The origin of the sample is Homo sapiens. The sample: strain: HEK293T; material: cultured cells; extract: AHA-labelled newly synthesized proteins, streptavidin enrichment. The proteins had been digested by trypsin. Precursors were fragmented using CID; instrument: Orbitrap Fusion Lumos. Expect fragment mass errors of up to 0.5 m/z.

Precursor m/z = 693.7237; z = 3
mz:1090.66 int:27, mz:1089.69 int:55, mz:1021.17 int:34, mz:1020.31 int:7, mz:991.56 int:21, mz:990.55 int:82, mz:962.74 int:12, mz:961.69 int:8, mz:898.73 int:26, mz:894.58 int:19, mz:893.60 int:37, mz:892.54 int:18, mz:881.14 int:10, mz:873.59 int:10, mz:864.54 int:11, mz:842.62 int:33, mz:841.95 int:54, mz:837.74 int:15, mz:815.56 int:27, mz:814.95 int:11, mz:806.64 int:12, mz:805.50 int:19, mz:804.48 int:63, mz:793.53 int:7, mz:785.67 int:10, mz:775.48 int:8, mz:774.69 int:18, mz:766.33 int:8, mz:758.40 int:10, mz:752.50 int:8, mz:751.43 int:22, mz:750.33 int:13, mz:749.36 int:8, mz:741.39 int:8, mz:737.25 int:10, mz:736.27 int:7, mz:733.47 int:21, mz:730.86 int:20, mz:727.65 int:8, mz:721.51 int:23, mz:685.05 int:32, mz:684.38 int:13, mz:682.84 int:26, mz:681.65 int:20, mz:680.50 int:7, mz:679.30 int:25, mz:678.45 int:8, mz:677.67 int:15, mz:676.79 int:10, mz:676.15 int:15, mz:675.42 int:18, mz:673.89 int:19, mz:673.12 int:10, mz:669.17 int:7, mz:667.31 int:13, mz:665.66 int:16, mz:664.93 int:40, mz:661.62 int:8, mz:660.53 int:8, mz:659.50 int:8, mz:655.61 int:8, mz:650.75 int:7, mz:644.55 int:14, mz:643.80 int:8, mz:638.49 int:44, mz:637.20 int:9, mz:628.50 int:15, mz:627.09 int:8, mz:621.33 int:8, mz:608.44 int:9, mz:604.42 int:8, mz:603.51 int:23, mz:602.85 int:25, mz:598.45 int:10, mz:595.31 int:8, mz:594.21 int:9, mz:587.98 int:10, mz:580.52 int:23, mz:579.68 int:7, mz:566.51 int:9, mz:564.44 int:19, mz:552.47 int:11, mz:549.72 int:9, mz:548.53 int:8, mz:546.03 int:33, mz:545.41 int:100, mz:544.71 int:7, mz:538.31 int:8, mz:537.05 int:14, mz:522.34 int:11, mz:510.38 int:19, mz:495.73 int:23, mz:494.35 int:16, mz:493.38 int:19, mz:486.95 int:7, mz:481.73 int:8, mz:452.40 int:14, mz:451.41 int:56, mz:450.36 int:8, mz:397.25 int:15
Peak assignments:
397.25  y3
510.38  y4
751.43  y6
864.54  y7
1089.69  y9
545.41  y9^2+
673.89  y11^2+
604.42  b3
733.47  b4
804.48  b5
990.55  b6
608.44  b8^2+
664.93  b9^2+
721.51  b10^2+
785.67  b11^2+
841.95  b12^2+
898.73  b13^2+
962.74  b14^2+
621.33  y5-NH3
638.49  y5 or y10^2+
752.50  y6 M+1
805.50  b5 M+1
991.56  b6 M+1
1090.66  y9 M+1
Matches:
#1 (tmtpro)-EGLEAWPQLLQLLQH: 99%
Calculated monoisotopic mass: 2078.1485 Da | Precursor error: +0.4 ppm | Explained intensity: 40% | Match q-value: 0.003 | Source protein: Importin-4 (IPO4, Q8TEX9) | Species: Homo sapiens | Observed mass: 2078.149 Da | Peptide ends: one end was not made by the enzyme